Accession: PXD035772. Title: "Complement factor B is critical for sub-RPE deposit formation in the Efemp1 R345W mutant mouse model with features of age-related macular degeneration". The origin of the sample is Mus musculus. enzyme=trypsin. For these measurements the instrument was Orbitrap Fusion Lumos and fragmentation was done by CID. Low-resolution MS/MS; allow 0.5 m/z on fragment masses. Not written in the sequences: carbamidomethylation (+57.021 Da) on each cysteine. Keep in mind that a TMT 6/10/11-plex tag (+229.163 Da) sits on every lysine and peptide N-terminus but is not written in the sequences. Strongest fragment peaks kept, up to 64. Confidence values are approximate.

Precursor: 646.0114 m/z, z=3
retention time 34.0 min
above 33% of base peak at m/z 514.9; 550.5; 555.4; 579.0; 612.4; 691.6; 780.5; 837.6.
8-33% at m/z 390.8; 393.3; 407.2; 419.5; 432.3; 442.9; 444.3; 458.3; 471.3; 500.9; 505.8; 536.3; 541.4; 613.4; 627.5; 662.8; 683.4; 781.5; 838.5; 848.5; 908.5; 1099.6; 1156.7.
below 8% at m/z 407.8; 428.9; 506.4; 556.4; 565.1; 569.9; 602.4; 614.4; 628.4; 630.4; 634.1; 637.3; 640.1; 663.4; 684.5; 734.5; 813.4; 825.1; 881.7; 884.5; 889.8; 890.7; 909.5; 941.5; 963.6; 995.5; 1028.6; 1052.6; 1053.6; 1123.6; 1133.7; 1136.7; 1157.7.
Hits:
- RGSPGEAGSAGPAGPP[+15.9949]GLR (favoured)
Observed mass: 1935.012 Da
Marked peaks: y8²⁺ (390.8); y9²⁺ (419.5); b7²⁺ (442.9); y4 (458.3); b8²⁺ (471.3); b9-H2O²⁺ (505.8); b9²⁺ (514.9); b10-H2O²⁺ (541.4); b10²⁺ (550.5); y5 (555.4); y5 isotope (556.4); b11-H2O²⁺ (569.9); b11²⁺ (579.0); y6 (612.4); y6 isotope (613.4); b4 or b12²⁺ (627.5); b13²⁺ (662.8); y7 (683.4); b14²⁺ (691.6); y8 (780.5); y8 isotope (781.5); b6 (813.4); b17²⁺ (825.1); y9 (837.6); y9 isotope (838.5); b18²⁺ (881.7); b7 (884.5); y10 (908.5); y10 isotope (909.5); b8 (941.5); y11 (995.5); b9 (1028.6); y12 (1052.6); y12 isotope (1053.6); b10 (1099.6); y13 (1123.6); b11 (1156.7); b11 isotope (1157.7)